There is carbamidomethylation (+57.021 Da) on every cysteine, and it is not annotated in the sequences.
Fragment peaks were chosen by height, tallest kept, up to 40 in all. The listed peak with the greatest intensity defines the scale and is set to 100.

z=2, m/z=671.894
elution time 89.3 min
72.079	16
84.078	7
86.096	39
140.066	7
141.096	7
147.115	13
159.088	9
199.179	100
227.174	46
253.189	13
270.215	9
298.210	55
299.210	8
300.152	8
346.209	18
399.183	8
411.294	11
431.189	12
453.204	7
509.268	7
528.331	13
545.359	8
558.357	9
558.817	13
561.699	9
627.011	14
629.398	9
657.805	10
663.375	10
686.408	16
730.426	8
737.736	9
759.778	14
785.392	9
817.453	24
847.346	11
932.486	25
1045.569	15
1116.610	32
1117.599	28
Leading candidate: LIALDMGALVAGAK, 99%
Chemical formula: C60H107N15O17S
Matched intensity: 68%
Bonds covered: 9 of 13
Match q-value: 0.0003
Protein: Chaperone protein (L484_004713, W9RSC3)
Protein positions: 239-252
Order taken from the database: L9-V10, A11-A13
Fragment annotation:
| m/z | ion |
|---|---|
| 72.079 | V immonium |
| 86.096 | L/I immonium |
| 147.115 | y1 |
| 199.179 | a2 |
| 227.174 | b2 |
| 270.215 | a3 |
| 298.210 | b3 |
| 300.152 | int(ALD) |
| 346.209 | y4 |
| 411.294 | b4 |
| 558.357 | y6 |
| 558.817 | y12^2 |
| 629.398 | y7 |
| 663.375 | parent-NH3^2 |
| 686.408 | y8 |
| 817.453 | y9 |
| 932.486 | y10 |
| 1045.569 | y11 |
| 1116.610 | y12 |

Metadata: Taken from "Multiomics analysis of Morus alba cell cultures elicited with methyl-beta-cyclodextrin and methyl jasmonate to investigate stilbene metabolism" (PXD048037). Organism of origin: Morus alba. Protease: trypsin. Instrument: 6550 iFunnel Q-TOF LC/MS, CID.